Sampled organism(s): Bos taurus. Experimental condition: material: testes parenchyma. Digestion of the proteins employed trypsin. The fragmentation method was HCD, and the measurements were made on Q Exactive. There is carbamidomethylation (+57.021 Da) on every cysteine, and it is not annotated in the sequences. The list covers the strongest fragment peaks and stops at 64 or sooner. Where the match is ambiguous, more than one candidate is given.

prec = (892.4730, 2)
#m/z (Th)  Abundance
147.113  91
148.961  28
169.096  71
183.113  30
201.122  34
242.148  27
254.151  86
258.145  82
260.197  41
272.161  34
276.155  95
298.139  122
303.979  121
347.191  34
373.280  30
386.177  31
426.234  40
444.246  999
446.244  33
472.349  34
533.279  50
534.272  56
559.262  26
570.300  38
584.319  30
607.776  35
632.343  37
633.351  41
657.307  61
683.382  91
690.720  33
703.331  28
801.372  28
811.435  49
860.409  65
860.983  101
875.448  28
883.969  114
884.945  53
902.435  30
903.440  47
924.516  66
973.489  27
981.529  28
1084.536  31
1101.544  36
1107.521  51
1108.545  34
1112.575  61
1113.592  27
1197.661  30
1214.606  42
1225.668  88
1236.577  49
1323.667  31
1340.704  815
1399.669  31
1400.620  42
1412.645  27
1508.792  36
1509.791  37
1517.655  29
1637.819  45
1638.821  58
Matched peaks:
y1	147.11
y2	276.16
y3	347.19
y4	444.25
y5	559.26
y8	860.41
y9	973.49
y10	1101.54
b3	386.18
b5	570.30
b6	683.38
b7	811.44
b8	924.52
b9	981.53
b10	1112.58
b11	1225.67
b12	1340.70
b14	1508.79
b15	1637.82
y2-H2O	258.15
y4-H2O	426.23
y10-NH3	1084.54
b12-NH3	1323.67
prec-NH3^2	883.97
internal-PA	169.10
internal-IQ	242.15
internal-PAE	298.14
b14 13C	1509.79
b15 13C	1638.82
Shortlist:
  NRDLAIQLGMLDPAEK, 99%
Modified residues: none | Precursor mass error: +0.9 ppm | Share of listed intensity explained: 69% | Cleavages seen: 12 of 15 | Order taken from the database: N1-D3, L4-A5